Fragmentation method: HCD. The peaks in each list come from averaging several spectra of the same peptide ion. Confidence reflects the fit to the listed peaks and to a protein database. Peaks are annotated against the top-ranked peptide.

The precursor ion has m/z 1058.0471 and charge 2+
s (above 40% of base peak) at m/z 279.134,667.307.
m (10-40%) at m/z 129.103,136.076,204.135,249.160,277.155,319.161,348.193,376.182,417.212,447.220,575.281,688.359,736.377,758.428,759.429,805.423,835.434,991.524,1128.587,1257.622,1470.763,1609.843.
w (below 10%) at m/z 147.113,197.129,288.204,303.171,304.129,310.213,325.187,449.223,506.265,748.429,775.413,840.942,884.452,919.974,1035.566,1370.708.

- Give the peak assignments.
  129.103 y1-18, 136.076 imm(Y), 147.113 y1, 204.135 y2, 249.160 a2, 277.155 b2, 319.161 y3, 348.193 b3, 376.182 y4, 417.212 b4-18, 447.220 y5, 506.265 b5, 575.281 y7, 688.359 y8, 805.423 y17^2, 835.434 y9, 840.942 y18^2, 884.452 y19^2, 919.974 y20^2, 991.524 y11, 1128.587 y12, 1257.622 y13, 1370.708 y14, 1609.843 y17

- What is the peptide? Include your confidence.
  YLASAPAALEHGVFIGAAGDGK
Match probability: 99%

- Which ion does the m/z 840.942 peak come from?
  m/z 840.942 = y18^2; the last 18 residues (APAALEHGVFIGAAGDGK), charge 2+.

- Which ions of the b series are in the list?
  b2, b3 and b5.

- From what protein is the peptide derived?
  Quinone oxidoreductase 2 (qorB, P39315), residues 144 to 165.

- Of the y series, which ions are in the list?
  y1, y2, y3, y4, y5, y7, y8, y9, y11, y12, y13, y14, y17, y18, y19 and y20.